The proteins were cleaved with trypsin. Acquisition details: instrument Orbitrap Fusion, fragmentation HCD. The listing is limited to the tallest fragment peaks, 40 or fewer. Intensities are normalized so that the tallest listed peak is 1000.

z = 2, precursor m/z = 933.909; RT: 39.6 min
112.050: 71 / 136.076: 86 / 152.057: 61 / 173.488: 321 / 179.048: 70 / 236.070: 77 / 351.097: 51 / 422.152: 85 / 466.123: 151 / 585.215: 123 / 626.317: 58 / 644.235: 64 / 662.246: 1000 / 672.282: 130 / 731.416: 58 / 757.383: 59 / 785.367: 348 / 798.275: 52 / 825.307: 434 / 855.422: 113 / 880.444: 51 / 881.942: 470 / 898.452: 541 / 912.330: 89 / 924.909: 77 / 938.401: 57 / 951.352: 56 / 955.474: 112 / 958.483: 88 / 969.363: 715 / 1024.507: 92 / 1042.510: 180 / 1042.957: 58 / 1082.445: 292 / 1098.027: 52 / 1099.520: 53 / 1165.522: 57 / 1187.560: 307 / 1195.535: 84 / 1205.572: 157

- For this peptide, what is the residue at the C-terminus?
  Cysteine, C.

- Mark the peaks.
  y1: 179.048
y2: 236.070
y3: 351.097
y4: 466.123
y6: 662.246
y7: 825.307
y9: 969.363
y10: 1082.445
y11: 1195.535
b6: 672.282
b7: 785.367
b8: 898.452
b9: 955.474
b10: 1042.510
b11: 1205.572
y6-H2O: 644.235
y9-H2O: 951.352
b8-H2O: 880.444
b11-H2O: 1187.560
precursor-H2O^2: 924.909
imm Y: 136.076

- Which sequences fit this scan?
  * LDQEDALLGSYPVDDGC[Carbamidomethyl], confident, 99%

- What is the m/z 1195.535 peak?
  The peak at m/z 1195.535 comes from y11, that is, the last 11 residues (LLGSYPVDDGC), charge 1+.

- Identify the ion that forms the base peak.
  The peak at m/z 662.246 comes from y6, that is, the last 6 residues (PVDDGC), charge 1+.

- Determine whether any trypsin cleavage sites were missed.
  None were missed.